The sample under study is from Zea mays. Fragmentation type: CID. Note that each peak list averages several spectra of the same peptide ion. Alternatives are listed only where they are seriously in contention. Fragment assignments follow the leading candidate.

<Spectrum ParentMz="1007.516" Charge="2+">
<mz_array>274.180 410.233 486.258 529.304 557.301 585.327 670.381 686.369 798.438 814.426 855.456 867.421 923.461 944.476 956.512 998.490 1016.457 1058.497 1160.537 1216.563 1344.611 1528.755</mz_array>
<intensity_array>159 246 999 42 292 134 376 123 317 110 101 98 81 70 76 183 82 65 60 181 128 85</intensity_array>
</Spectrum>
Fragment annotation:
m/z 274.180: y2
m/z 486.258: y4
m/z 585.327: y5
m/z 686.369: y6
m/z 814.426: y7
m/z 1058.497: y9
m/z 1216.563: y11
m/z 1344.611: y12
m/z 923.461: y16(2+)
m/z 410.233: b4
m/z 557.301: b5
m/z 670.381: b6
m/z 798.438: b7
m/z 855.456: b8
m/z 956.512: b9
m/z 1528.755: b14
m/z 529.304: a5
m/z 998.490: parent-H2O(2+)
Candidate peptides:
1. PAIQFIQGTDEQTVPDVR: firm, 99%
PTMs: none; Formula: C88H140N24O30